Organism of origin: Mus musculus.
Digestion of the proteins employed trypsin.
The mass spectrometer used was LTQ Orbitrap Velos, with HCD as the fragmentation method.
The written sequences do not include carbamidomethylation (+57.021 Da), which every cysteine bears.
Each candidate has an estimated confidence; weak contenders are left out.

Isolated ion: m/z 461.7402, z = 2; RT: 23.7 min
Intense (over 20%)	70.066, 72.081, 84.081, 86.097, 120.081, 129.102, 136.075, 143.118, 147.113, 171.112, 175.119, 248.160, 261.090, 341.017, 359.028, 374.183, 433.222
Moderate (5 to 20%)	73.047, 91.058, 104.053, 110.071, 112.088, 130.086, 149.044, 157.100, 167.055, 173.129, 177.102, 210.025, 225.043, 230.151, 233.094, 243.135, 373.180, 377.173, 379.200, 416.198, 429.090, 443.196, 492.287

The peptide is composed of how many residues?
A total of 8 residues.

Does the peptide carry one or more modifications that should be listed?
Nope.

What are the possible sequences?
AVMEIMTK (0.99)

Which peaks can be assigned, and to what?
| m/z | ion |
|---|---|
| 143.118 | a2 |
| 72.081 | imm. V |
| 129.102 | y1-H2O |
| 86.097 | imm. L/I |
| 171.112 | b2 |
| 84.081 | imm. K-NH3 |
| 147.113 | y1 |
| 248.160 | y2 |
| 104.053 | imm. M |
| 379.200 | y3 |
| 130.086 | y1-NH3 |
| 492.287 | y4 |
| 230.151 | y2-H2O |

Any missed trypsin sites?
Zero.

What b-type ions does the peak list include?
b2.

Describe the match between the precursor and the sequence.
-0.6 ppm, based on a calculated m/z of 461.7405.